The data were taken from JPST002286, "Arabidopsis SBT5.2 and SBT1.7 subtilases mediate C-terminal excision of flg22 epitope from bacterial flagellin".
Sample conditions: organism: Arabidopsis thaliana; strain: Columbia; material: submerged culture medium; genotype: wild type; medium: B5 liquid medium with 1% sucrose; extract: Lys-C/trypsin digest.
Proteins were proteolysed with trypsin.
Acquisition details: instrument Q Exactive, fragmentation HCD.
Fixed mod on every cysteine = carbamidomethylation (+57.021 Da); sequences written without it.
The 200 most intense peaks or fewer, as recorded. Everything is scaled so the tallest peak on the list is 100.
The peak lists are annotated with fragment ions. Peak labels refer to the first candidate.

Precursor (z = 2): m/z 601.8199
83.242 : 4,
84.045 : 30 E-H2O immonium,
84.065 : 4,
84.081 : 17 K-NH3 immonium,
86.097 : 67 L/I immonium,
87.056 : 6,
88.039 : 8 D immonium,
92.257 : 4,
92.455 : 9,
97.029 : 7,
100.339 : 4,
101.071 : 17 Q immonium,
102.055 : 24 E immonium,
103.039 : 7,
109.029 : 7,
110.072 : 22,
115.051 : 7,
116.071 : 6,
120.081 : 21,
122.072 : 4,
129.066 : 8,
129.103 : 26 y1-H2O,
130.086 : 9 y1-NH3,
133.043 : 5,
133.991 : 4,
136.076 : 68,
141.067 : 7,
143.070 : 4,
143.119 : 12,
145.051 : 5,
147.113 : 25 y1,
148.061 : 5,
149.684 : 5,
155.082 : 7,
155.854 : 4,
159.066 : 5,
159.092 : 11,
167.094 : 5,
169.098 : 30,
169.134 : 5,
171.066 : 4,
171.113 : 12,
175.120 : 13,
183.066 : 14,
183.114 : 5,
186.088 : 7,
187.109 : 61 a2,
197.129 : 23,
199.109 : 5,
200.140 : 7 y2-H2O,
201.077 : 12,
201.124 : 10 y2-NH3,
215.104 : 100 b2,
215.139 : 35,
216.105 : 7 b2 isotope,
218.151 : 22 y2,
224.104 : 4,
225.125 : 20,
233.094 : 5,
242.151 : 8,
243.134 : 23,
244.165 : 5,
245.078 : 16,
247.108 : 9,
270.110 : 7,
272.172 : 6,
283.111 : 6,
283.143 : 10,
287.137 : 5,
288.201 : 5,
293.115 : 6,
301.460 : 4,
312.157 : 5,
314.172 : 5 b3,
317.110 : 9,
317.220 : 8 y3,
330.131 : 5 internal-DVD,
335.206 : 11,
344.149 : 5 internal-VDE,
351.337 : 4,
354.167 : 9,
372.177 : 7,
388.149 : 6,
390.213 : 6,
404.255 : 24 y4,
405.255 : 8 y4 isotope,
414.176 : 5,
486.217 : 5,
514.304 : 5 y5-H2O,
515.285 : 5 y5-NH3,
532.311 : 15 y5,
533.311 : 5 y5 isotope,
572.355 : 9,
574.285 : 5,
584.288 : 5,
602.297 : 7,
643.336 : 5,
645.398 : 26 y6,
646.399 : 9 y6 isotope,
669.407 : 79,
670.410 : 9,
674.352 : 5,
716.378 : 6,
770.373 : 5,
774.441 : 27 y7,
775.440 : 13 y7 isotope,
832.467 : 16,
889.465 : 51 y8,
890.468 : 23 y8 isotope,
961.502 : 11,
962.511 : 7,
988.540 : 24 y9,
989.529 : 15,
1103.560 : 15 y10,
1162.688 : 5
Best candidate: VDVDELQSVAK (0.90)
Backbone bonds with an ion: 10 of 10 | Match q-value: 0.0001 | Precursor neutral mass: 1201.625 Da